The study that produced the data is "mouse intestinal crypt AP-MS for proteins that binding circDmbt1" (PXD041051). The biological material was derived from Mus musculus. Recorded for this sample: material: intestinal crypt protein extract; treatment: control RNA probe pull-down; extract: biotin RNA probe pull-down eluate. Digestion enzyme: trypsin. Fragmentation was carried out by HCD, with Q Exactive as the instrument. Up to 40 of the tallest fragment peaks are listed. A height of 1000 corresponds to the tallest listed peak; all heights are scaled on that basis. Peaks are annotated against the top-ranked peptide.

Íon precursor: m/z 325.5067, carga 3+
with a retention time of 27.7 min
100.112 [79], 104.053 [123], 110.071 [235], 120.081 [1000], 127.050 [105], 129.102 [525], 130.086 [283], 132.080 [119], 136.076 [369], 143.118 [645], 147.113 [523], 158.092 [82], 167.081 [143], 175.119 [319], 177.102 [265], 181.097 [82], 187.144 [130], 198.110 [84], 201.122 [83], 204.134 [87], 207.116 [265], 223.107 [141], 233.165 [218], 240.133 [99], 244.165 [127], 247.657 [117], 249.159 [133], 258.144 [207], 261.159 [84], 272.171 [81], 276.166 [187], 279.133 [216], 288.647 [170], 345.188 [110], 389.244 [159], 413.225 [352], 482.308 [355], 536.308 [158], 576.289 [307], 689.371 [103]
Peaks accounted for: 175.119 is y1 +R, 276.166 is y2 +T, 413.225 is y3 +H, 207.116 is y3²⁺, 576.289 is y4 +Y, 288.647 is y4²⁺, 689.371 is y5 +L, 345.188 is y5²⁺, 158.092 is y1-NH3, 198.110 is y3-H2O²⁺, 258.144 is a3, 110.071 is H immonium, 136.076 is Y immonium
Assignment: DGLLYHTR
Est. probability: 99%
Theoretical neutral mass: 973.4981 Da
Mass error: +0.1 ppm
Matched intensity: 31%
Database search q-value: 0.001
Source protein: Cadherin-17 (Cdh17, Q9R100)